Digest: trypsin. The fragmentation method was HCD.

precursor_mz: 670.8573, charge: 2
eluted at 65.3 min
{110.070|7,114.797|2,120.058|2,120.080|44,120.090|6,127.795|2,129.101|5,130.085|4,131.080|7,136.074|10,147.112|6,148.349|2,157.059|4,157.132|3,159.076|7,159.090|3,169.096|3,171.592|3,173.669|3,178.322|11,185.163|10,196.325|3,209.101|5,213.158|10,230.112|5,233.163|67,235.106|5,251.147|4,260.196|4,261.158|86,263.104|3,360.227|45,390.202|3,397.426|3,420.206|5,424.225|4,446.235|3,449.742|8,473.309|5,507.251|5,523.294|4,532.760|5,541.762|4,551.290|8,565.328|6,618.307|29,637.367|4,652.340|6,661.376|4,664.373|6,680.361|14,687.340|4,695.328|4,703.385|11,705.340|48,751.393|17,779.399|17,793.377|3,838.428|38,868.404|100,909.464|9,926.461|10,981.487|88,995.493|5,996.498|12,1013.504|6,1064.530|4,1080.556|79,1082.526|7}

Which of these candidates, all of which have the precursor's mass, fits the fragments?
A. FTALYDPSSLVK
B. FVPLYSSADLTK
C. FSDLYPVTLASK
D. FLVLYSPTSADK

D - FLVLYSPTSADK.

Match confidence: 99%
Interpreted peaks:
147.112: y1
420.206: y4
618.307: y6
705.340: y7
868.404: y8
981.487: y9
1080.556: y10
261.158: b2
360.227: b3
473.309: b4
129.101: y1-18
130.085: y1-17
233.163: a2
131.080: int SA-28
159.076: int SA
185.163: int LV-28
213.158: int LV
120.080: immonium F
136.074: immonium Y